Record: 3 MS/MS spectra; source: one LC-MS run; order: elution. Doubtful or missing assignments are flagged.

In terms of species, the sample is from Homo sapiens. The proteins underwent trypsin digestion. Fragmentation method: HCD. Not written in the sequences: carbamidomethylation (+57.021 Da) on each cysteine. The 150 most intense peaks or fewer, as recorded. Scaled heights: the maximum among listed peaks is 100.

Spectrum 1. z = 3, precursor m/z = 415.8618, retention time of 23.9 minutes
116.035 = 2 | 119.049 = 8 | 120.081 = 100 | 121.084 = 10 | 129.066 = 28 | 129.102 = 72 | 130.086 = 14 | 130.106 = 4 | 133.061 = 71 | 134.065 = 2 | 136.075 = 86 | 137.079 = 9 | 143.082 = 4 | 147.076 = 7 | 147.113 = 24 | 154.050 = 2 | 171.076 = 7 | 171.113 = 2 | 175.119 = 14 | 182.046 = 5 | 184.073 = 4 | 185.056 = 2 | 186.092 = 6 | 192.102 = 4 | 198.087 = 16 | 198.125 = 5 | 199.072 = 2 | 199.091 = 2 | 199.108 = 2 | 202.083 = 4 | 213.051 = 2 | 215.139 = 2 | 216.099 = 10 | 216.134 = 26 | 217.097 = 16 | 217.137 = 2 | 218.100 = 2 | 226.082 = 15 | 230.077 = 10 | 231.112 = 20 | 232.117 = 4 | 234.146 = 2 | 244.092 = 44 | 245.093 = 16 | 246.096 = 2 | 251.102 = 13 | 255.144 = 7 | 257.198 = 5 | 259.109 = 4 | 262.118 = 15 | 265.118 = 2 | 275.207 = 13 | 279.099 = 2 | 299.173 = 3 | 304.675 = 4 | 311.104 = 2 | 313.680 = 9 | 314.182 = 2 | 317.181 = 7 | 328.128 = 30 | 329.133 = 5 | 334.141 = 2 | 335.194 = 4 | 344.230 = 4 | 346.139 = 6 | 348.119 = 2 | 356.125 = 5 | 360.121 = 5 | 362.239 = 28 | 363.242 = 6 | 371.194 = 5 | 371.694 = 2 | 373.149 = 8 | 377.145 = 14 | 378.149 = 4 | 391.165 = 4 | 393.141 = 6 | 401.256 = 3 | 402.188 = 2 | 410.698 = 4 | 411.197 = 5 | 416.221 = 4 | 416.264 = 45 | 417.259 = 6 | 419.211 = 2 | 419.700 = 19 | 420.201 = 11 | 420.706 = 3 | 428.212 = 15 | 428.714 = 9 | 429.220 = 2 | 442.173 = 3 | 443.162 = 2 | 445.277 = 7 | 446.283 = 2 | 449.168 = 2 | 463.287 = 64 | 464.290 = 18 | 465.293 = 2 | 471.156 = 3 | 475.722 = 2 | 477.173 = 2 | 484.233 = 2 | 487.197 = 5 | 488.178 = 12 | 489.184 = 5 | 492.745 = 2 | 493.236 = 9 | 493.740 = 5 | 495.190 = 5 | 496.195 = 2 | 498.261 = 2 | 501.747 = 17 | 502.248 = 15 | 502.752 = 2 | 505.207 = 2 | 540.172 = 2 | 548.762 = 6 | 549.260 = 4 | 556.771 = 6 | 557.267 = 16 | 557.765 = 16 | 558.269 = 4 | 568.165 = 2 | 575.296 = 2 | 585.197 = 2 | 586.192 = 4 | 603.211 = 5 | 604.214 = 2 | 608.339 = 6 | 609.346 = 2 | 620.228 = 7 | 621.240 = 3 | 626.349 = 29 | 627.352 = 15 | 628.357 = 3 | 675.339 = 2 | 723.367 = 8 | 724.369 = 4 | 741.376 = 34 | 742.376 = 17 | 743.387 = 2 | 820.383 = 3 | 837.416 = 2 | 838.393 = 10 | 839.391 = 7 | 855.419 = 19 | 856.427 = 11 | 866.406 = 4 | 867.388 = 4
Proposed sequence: N[Deamidated]QFNDYTSKK
ID confidence: 75%
Other possibilities: NQ[Deamidated]FNDYTSKK, 20%
The fragments leave the site open.
Fragment matches for the leading candidate:
147.113 → y1
275.207 → y2
362.239 → y3
463.287 → y4
626.349 → y5
313.680 → y5++
741.376 → y6
371.194 → y6++
855.419 → y7
428.212 → y7++
501.747 → y8++
244.092 → b2
505.207 → b4
620.228 → b5
129.102 → y1-H2O
130.086 → y1-NH3
257.198 → y2-H2O
344.230 → y3-H2O
445.277 → y4-H2O
608.339 → y5-H2O
304.675 → y5-H2O++
723.367 → y6-H2O
837.416 → y7-H2O
838.393 → y7-NH3
419.211 → y7-H2O++
419.700 → y7-NH3++
492.745 → y8-H2O++
493.236 → y8-NH3++
556.771 → y9-H2O++
557.267 → y9-NH3++
226.082 → b2-H2O
373.149 → b3-H2O
487.197 → b4-H2O
488.178 → b4-NH3
216.099 → a2
198.125 → internal SK-H2O
202.083 → internal ND-CO
216.134 → internal SK
230.077 → internal ND
251.102 → internal DY-CO
262.118 → internal FN
265.118 → internal YT
279.099 → internal DY
299.173 → internal TSK-H2O
317.181 → internal TSK
377.145 → internal FND
393.141 → internal NDY
120.081 → imm. F
136.075 → imm. Y
121.084 → imm. F 13C
130.106 → y1-H2O 13C
137.079 → imm. Y 13C
217.137 → internal SK 13C
245.093 → b2 13C
246.096 → b2 13C2
314.182 → y5++ 13C
363.242 → y3 13C
371.694 → y6++ 13C
378.149 → internal FND 13C
420.201 → y7-NH3++ 13C
420.706 → y7-NH3++ 13C2
428.714 → y7++ 13C
446.283 → y4-H2O 13C
464.290 → y4 13C
465.293 → y4 13C2
489.184 → b4-NH3 13C
493.740 → y8-NH3++ 13C
502.248 → y8++ 13C
502.752 → y8++ 13C2
557.765 → y9-NH3++ 13C
558.269 → y9-NH3++ 13C2
609.346 → y5-H2O 13C
627.352 → y5 13C
628.357 → y5 13C2
724.369 → y6-H2O 13C
742.376 → y6 13C
839.391 → y7-NH3 13C
856.427 → y7 13C

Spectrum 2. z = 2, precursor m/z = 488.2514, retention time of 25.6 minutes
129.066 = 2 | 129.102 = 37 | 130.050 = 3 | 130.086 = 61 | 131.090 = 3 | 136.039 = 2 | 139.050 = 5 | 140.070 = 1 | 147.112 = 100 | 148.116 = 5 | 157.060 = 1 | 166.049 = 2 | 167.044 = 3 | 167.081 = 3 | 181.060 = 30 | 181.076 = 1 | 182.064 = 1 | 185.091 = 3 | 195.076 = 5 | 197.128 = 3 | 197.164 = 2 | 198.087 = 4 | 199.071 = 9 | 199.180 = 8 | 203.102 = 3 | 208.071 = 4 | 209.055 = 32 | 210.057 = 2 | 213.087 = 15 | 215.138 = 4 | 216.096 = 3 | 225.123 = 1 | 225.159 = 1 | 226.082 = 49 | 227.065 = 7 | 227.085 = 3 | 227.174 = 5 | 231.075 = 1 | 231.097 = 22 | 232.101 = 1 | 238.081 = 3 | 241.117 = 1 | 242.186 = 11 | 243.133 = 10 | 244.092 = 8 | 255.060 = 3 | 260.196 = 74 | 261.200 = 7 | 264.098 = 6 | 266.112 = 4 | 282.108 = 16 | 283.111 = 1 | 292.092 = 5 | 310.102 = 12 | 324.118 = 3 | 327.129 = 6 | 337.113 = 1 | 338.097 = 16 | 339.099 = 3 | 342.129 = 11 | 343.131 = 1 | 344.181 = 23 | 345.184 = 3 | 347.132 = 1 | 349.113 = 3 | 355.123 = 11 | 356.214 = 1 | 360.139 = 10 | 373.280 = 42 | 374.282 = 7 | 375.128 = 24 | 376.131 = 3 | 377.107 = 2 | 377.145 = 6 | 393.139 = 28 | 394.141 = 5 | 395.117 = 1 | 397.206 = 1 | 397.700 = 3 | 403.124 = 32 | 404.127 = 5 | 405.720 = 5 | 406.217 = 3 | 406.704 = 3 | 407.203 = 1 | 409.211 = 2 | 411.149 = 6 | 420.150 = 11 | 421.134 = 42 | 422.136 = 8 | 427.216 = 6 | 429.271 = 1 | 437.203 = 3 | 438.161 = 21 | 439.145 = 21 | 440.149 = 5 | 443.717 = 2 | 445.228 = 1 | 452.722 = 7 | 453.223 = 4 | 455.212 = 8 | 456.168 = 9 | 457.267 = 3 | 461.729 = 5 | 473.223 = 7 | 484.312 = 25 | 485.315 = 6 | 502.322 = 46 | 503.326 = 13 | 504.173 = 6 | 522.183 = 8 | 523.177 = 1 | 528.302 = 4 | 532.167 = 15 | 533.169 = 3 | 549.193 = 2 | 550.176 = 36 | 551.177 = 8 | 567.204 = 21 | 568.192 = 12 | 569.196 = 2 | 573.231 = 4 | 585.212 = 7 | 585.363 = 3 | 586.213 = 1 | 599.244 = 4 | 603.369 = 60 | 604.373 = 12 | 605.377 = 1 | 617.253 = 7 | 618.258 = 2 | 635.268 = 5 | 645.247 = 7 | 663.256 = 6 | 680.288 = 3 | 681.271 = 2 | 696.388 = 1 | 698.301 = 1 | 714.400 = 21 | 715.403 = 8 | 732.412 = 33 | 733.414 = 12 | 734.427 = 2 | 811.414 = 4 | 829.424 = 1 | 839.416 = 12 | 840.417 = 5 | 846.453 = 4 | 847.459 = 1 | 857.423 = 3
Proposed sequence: ENETEIIK
ID confidence: 98%
Other possibilities: n/a
Fragment matches:
147.112 → y1
260.196 → y2
373.280 → y3
502.322 → y4
603.369 → y5
732.412 → y6
846.453 → y7
244.092 → b2
129.102 → y1-H2O
130.086 → y1-NH3
242.186 → y2-H2O
484.312 → y4-H2O
585.363 → y5-H2O
714.400 → y6-H2O
829.424 → y7-NH3
226.082 → b2-H2O
227.065 → b2-NH3
355.123 → b3-H2O
456.168 → b4-H2O
585.212 → b5-H2O
698.301 → b6-H2O
216.096 → a2
199.180 → internal II-CO
203.102 → internal ET-CO
213.087 → internal ET-H2O
215.138 → internal EI-CO
225.123 → internal EI-H2O
227.174 → internal II
231.097 → internal ET
243.133 → internal EI
342.129 → internal ETE-H2O
344.181 → internal TEI
356.214 → internal EII
360.139 → internal ETE
457.267 → internal TEII
473.223 → internal ETEI
131.090 → y1-NH3 13C
148.116 → y1 13C
227.085 → b2-H2O 13C
232.101 → internal ET 13C
261.200 → y2 13C
343.131 → internal ETE-H2O 13C
345.184 → internal TEI 13C
374.282 → y3 13C
485.315 → y4-H2O 13C
503.326 → y4 13C
586.213 → b5-H2O 13C
604.373 → y5 13C
605.377 → y5 13C2
715.403 → y6-H2O 13C
733.414 → y6 13C
847.459 → y7 13C

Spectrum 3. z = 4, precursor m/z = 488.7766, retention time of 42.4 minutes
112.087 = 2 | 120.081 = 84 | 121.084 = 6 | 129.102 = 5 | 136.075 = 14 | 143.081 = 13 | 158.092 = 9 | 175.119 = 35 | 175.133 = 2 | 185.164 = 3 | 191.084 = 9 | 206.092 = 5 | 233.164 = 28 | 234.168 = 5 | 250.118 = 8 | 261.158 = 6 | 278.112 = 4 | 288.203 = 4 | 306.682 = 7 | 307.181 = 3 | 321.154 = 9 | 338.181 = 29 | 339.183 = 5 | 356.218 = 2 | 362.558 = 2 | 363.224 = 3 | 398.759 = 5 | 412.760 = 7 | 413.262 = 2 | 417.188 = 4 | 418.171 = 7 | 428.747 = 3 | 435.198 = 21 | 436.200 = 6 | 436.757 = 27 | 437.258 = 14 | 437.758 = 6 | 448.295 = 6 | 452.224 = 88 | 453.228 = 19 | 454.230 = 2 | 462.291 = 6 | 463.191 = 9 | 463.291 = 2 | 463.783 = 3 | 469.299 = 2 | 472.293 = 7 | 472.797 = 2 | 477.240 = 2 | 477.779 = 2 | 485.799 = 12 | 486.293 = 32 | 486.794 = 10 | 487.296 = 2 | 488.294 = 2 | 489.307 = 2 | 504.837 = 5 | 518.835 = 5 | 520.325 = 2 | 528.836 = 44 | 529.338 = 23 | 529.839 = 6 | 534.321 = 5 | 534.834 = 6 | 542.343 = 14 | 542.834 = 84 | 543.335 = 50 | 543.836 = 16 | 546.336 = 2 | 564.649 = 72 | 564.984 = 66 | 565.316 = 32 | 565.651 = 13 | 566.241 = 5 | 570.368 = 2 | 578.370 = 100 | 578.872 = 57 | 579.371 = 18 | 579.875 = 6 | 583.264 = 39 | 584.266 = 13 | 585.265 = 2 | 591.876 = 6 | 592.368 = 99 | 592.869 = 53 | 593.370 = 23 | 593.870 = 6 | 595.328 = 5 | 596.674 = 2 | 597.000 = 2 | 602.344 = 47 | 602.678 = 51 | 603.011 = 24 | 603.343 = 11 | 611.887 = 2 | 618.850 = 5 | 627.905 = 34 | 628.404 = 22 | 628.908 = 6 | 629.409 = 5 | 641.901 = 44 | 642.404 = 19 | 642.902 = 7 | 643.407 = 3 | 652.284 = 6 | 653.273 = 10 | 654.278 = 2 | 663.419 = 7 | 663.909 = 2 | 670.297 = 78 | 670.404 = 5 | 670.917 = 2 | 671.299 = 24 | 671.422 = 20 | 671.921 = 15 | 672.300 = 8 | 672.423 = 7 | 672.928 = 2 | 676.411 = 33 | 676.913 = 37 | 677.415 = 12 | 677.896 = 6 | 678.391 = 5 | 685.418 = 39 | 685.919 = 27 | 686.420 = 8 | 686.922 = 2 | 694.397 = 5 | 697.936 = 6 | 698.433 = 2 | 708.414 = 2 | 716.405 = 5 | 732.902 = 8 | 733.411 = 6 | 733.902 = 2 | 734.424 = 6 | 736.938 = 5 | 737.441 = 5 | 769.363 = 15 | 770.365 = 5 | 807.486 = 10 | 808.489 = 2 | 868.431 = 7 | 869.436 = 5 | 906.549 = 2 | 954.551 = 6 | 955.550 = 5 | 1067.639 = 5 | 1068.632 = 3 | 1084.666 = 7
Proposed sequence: FLARVERVIVVSMNYR
ID confidence: 99%
Other possibilities: n/a
Fragment matches:
175.119 → y1
338.181 → y2
452.224 → y3
583.264 → y4
670.297 → y5
769.363 → y6
868.431 → y7
618.850 → y10++
732.902 → y12++
564.649 → y14+++
602.344 → y15+++
261.158 → b2
716.405 → b6
436.757 → b7++
486.293 → b8++
1084.666 → b9
542.834 → b9++
592.368 → b10++
641.901 → b11++
685.418 → b12++
158.092 → y1-NH3
321.154 → y2-NH3
435.198 → y3-NH3
566.241 → y4-NH3
652.284 → y5-H2O
653.273 → y5-NH3
954.551 → b8-NH3
477.779 → b8-NH3++
1067.639 → b9-NH3
534.321 → b9-NH3++
676.411 → b12-H2O++
233.164 → a2
250.118 → internal NY-CO
278.112 → internal NY
112.087 → imm. R-NH3
120.081 → imm. F
136.075 → imm. Y
121.084 → imm. F 13C
234.168 → a2 13C
339.183 → y2 13C
436.200 → y3-NH3 13C
437.258 → b7++ 13C
437.758 → b7++ 13C2
453.228 → y3 13C
454.230 → y3 13C2
486.794 → b8++ 13C
487.296 → b8++ 13C2
543.335 → b9++ 13C
543.836 → b9++ 13C2
564.984 → y14+++ 13C
565.316 → y14+++ 13C2
565.651 → y14+++ 13C3
584.266 → y4 13C
585.265 → y4 13C2
592.869 → b10++ 13C
593.370 → b10++ 13C2
593.870 → b10++ 13C3
602.678 → y15+++ 13C
603.011 → y15+++ 13C2
603.343 → y15+++ 13C3
642.404 → b11++ 13C
642.902 → b11++ 13C2
643.407 → b11++ 13C3
654.278 → y5-NH3 13C
671.299 → y5 13C
672.300 → y5 13C2
676.913 → b12-H2O++ 13C
677.415 → b12-H2O++ 13C2
685.919 → b12++ 13C
686.420 → b12++ 13C2
686.922 → b12++ 13C3
770.365 → y6 13C
869.436 → y7 13C
955.550 → b8-NH3 13C